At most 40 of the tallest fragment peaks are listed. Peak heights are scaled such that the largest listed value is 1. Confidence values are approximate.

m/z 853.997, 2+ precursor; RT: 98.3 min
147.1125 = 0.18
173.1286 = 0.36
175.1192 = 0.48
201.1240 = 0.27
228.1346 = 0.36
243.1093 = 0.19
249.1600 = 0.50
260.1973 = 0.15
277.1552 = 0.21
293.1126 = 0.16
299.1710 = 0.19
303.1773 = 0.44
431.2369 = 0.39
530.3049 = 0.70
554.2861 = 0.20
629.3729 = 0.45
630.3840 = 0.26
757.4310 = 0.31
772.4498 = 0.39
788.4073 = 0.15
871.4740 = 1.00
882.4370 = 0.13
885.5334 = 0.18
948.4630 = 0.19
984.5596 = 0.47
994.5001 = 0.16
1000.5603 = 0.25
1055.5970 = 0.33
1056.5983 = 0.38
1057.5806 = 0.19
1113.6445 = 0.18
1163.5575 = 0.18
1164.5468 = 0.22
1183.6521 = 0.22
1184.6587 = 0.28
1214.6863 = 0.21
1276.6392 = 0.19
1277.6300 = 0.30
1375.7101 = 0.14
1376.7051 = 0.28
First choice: RTTPDYFLLQVLLK (0.90)
Molecular formula: C81H131N19O21
Backbone bonds with an ion: 4 of 13
Protein's organism: Bos taurus
Measured neutral mass: 1705.979 Da
Residues the ladder does not order: R1-L8, Q10-L12
Peak assignments:
147.1125: y1
260.1973: y2
554.2861: b9++
994.5001: b8
Apparently also in the isolation window: YLNSFSHVGTGIVQAINQVVQGAR [z=3] - y1 175.1192, b2 277.1552, y3 303.1773, y4 431.2369, y5 530.3049, y6 629.3729, y7 757.4310, y8 871.4740, b8 948.4630, y9 984.5596, y10 1055.5970, y11 1183.6521, b12 1276.6392

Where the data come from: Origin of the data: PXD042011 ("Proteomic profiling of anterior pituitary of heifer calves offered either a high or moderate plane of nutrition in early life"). This sample is of Bos taurus origin. Conditions of this sample: material: anterior pituitary; time: 21 weeks of age. Protease used: trypsin. Note that the data were acquired on Q Exactive HF with HCD fragmentation.